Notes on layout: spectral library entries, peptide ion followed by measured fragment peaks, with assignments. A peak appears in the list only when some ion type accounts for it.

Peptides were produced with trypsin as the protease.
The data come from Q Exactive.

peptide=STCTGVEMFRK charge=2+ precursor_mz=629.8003
(104.053 17) immonium M
(129.102 27) y1-H2O
(130.086 18) y1-NH3
(147.112 34) y1
(161.092 71) a2
(171.076 91) b2-H2O
(177.069 16) internal-TC-CO
(187.054 13) internal-TC-H2O
(189.086 82) b2
(205.064 12) internal-TC
(274.086 14) b3-H2O
(375.133 8) b4-H2O
(432.152 17) b5-H2O
(433.731 10) y7²⁺
(450.280 20) y3
(484.253 18) y8²⁺
(535.757 21) y9²⁺
(581.322 49) y4
(586.283 11) y10²⁺
(710.364 50) y5
(809.433 23) y6
(866.453 100) y7
(967.499 64) y8
(1070.507 96) y9
Probability: 99%